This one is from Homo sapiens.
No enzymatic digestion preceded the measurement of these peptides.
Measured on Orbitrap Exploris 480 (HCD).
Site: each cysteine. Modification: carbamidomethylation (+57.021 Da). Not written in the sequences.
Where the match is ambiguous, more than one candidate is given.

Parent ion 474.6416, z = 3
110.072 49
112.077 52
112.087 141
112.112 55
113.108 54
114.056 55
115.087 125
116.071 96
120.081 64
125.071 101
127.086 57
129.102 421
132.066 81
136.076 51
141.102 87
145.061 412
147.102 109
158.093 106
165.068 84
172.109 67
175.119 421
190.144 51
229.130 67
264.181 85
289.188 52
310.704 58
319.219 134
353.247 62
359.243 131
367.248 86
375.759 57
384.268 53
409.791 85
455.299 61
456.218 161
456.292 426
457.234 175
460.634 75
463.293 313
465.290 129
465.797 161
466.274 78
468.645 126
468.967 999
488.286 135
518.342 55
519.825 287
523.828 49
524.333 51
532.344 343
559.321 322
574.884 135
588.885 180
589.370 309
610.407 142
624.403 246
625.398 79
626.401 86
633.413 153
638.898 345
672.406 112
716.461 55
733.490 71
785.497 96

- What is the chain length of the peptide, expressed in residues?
  Length: 12 residues.

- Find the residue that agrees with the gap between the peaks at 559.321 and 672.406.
  The step is 113.085; leucine or isoleucine (L/I) has residue mass 113.084 and matches it.

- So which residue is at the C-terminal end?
  Arginine, written R.

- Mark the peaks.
  175.119 -> y1 +R, 359.243 -> y3 +LA, 488.286 -> y4 +E, 559.321 -> y5 +A, 672.406 -> y6 +I, 785.497 -> y7 +L, 519.825 -> y9^2+ +PR, 384.268 -> b3 +KVR, 319.219 -> b5^2+ +PR, 375.759 -> b6^2+ +L, 532.344 -> b9^2+ +IAE, 588.885 -> b10^2+ +L, 624.403 -> b11^2+ +A, 158.093 -> y1-17, 229.130 -> y2-17, 589.370 -> y10-17^2+, 638.898 -> y11-17^2+, 367.248 -> b3-17, 310.704 -> b5-17^2+, 733.490 -> b6-17, 523.828 -> b9-17^2+, 468.645 -> precursor-18^3+, 468.967 -> precursor-17^3+, 112.087 -> R-17 immonium, 524.333 -> b9-17^2+ isotope

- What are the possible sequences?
  KVRPRLIAELAR
How sure: 0.99

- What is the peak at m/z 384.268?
  mz=384.268; ion=b3; description=the first 3 residues (KVR), charge 1+

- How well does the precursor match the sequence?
  The calculated m/z equals 474.6403; accordingly, the error equals +2.8 ppm.

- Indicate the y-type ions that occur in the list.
  y1, y3, y4, y5, y6, y7 and y9.